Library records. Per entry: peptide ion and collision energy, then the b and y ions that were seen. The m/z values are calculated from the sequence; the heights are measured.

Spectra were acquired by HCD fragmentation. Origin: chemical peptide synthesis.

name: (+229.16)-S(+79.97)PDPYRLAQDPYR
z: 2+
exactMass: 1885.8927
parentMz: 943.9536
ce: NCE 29
Mz: [175.119, 397.169, 435.235, 609.248, 639.833, 745.873, 749.358, 862.442, 1278.659, 1337.645, 1452.672, 1490.739]
height: [9, 4, 100, 12, 36, 14, 1, 2, 14, 2, 3, 1]
ann: ["y(1)", "b(1)", "y(3)", "b(3)", "y(10)(2+)", "y(12)(2+)", "y(6)", "y(7)", "y(10)", "b(9)", "b(10)", "y(12)"]

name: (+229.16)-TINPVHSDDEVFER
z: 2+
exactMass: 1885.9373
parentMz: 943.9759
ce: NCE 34
Mz: [175.119, 304.162, 331.218, 444.302, 451.230, 550.298, 558.345, 567.247, 604.809, 665.307, 669.330, 679.341, 718.865, 754.466, 792.399, 794.368, 891.525, 909.395, 996.427, 1093.584, 1133.486, 1208.611, 1232.554, 1329.607, 1443.650]
height: [71, 6, 61, 51, 12, 24, 100, 8, 18, 10, 37, 65, 14, 39, 8, 53, 16, 12, 24, 12, 27, 16, 6, 35, 12]
ann: ["y(1)", "y(2)", "b(1)", "b(2)", "y(3)", "y(4)", "b(3)", "y(9)(2+)", "b(9)(2+)", "y(11)(2+)", "b(10)(2+)", "y(5)", "b(11)(2+)", "b(5)", "b(12)(2+)", "y(6)", "b(6)", "y(7)", "y(8)", "b(8)", "y(9)", "b(9)", "y(10)", "y(11)", "y(12)"]

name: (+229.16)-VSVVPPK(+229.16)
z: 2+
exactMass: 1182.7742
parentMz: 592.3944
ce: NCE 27
Mz: [329.239, 376.276, 416.271, 473.328, 515.339, 570.381, 614.407, 669.450, 711.460, 768.518, 855.550]
height: [25, 21, 12, 7, 30, 100, 81, 18, 1, 2, 12]
ann: ["b(1)", "y(1)", "b(2)", "y(2)", "b(3)", "y(3)", "b(4)", "y(4)", "b(5)", "y(5)", "y(6)"]

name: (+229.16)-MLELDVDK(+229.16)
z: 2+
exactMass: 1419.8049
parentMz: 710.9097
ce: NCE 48
Mz: [361.211, 376.276, 474.295, 491.303, 590.371, 603.337, 705.398, 716.421, 818.482, 831.448]
height: [100, 39, 34, 7, 6, 31, 2, 4, 1, 12]
ann: ["b(1)", "y(1)", "b(2)", "y(2)", "y(3)", "b(3)", "y(4)", "b(4)", "y(5)", "b(5)"]

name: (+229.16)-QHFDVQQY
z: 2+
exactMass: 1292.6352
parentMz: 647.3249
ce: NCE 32
Mz: [182.081, 310.140, 358.229, 379.195, 428.729, 492.759, 495.288, 556.788, 642.356, 757.383, 856.451, 984.510, 1112.569]
height: [8, 5, 11, 100, 23, 30, 26, 7, 12, 77, 40, 31, 1]
ann: ["y(1)", "y(2)", "b(1)", "b(4)(2+)", "b(5)(2+)", "b(6)(2+)", "b(2)", "b(7)(2+)", "b(3)", "b(4)", "b(5)", "b(6)", "b(7)"]

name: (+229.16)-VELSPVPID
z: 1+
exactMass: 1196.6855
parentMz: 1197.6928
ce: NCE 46
Mz: [247.129, 329.239, 344.182, 458.281, 571.365, 658.397, 755.450]
height: [3, 43, 3, 100, 20, 11, 1]
ann: ["y(2)", "b(1)", "y(3)", "b(2)", "b(3)", "b(4)", "b(5)"]

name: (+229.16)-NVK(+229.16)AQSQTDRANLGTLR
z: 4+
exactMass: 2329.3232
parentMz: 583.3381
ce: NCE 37
Mz: [175.119, 288.203, 344.213, 389.251, 400.773, 436.292, 443.282, 446.272, 450.772, 500.321, 508.286, 529.639, 543.837, 553.318, 558.810, 559.356, 591.332, 607.867, 622.839, 629.027, 630.024, 648.034, 658.390, 663.046, 666.355, 673.399, 681.716, 715.904, 719.411, 730.384, 744.436, 765.903, 900.537, 944.532, 971.547, 1022.071]
height: [100, 8, 23, 5, 40, 30, 11, 35, 88, 45, 5, 22, 20, 3, 5, 15, 18, 17, 3, 6, 12, 22, 7, 9, 10, 13, 28, 28, 23, 4, 17, 7, 1, 2, 2, 3]
ann: ["y(1)", "y(2)", "b(1)", "y(3)", "b(3)(2+)", "b(4)(2+)", "b(2)", "y(4)", "y(8)(2+)", "b(5)(2+)", "y(9)(2+)", "b(10)(3+)", "b(6)(2+)", "b(11)(3+)", "y(10)(2+)", "y(5)", "b(12)(3+)", "b(7)(2+)", "y(11)(2+)", "b(13)(3+)", "y(15)(3+)", "b(14)(3+)", "b(8)(2+)", "y(16)(3+)", "y(12)(2+)", "y(6)", "b(15)(3+)", "b(9)(2+)", "b(16)(3+)", "y(13)(2+)", "y(7)", "y(14)(2+)", "y(8)", "y(15)(2+)", "b(14)(2+)", "b(15)(2+)"]